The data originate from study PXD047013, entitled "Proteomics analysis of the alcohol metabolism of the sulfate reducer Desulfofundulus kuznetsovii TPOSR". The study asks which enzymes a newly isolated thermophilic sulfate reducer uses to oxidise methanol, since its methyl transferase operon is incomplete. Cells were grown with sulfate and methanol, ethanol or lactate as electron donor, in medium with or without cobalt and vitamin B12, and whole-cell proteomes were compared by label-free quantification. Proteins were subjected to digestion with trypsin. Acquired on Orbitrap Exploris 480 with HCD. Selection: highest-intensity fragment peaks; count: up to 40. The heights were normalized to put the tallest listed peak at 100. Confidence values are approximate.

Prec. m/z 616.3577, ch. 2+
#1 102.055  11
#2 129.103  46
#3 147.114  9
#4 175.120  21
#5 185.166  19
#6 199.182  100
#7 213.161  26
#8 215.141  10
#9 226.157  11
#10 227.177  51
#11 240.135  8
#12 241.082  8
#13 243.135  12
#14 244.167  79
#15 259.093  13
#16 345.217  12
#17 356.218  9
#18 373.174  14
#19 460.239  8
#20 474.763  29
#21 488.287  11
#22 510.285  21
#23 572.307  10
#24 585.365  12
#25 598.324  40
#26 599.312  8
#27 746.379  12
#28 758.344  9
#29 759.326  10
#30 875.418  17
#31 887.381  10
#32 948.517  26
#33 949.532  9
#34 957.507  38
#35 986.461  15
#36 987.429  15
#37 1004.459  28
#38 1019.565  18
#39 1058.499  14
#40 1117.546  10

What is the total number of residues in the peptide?
It contains 11 residues.

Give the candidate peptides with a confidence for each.
VLAPEHPLVEK
Reliability: secure
Also possible: none found

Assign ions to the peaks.
ion	m/z
imm(E)	102.055
y1-H2O	129.103
y1	147.114
a2	185.166
b2	213.161
y8^2+	474.763
y5	585.365
y8	948.517
y9	1019.565

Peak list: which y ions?
y1, y5, y8 and y9.

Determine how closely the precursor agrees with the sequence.
That is an error of +2.9 ppm, since the calculated m/z is 616.3559.